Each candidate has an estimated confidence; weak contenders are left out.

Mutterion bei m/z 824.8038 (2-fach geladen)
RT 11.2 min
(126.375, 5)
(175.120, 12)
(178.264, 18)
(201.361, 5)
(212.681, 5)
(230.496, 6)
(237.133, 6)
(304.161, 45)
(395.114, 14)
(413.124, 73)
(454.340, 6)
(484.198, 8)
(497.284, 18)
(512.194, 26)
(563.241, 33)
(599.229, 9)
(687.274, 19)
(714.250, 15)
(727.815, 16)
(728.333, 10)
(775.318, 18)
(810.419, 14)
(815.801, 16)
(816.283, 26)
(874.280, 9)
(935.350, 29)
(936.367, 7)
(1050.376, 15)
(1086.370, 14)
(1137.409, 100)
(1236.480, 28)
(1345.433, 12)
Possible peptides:
  C(+57.02)DHVSDC(+57.02)PDGSDER: 99%
Modified residues: carbamidomethylation on C1 and carbamidomethylation on C7
Elemental formula: C61H93N21O29S2
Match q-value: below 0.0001
Source protein: Low-density lipoprotein receptor-related protein 2 (Lrp2, A2ARV4)
Taxon: Mus musculus
Observed mass: 1647.593 Da
Ions assigned:
| m/z | ion |
|---|---|
| 175.120 | y1 |
| 304.161 | y2 |
| 563.241 | y5 |
| 775.318 | y7 |
| 935.350 | y8 |
| 1050.376 | y9 |
| 1137.409 | y10 |
| 1236.480 | y11 |
| 687.274 | y12++ |
| 413.124 | b3 |
| 512.194 | b4 |
| 599.229 | b5 |
| 714.250 | b6 |
| 874.280 | b7 |
| 1086.370 | b9 |
| 1345.433 | b12 |
| 395.114 | b3-H2O |
| 484.198 | a4 |
| 815.801 | p-H2O++ |
| 816.283 | p-NH3++ |
| 237.133 | internal-HV |

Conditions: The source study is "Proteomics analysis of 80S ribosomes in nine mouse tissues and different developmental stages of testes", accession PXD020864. Taxon: Mus musculus. Proteolysis: trypsin. Mass spectrometer Orbitrap Fusion Lumos, fragmentation HCD.